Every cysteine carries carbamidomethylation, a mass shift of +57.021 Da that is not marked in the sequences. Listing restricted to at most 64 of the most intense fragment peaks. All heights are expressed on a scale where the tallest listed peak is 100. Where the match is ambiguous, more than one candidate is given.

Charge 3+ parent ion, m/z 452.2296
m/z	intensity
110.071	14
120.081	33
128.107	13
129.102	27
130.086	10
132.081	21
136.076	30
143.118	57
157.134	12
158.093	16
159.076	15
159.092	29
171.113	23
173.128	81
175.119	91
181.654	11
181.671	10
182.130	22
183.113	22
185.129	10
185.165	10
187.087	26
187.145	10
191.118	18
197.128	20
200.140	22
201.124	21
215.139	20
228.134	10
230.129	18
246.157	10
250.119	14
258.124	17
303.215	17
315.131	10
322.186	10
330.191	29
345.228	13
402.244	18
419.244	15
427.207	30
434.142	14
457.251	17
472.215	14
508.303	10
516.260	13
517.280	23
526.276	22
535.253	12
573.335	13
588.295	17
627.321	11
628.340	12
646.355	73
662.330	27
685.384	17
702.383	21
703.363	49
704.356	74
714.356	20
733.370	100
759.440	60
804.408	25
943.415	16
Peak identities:
175.119 y(1)
427.207 y(3)
526.276 y(4)
627.321 y(5)
714.356 y(6)
943.415 y(9)
472.215 y(9)^2+
228.134 b(2)
158.093 y(1)-17
200.140 a(2)
110.071 imm. H
Rank 1: QVIAGGDSTVHDR, 0.99
Molecular formula: C55H91N19O21
Calculated mass: 1353.6637 Da
Error: +2.4 ppm
Taxon: Mycobacterium tuberculosis

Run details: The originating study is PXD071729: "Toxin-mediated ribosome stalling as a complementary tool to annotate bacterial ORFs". This sample is of Mycobacterium tuberculosis H37Rv origin. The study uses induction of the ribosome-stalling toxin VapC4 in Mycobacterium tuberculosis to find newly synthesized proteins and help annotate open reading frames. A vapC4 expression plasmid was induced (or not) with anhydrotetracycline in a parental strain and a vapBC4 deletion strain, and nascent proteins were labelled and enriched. The protease here was trypsin. The peptides were measured on Orbitrap Eclipse.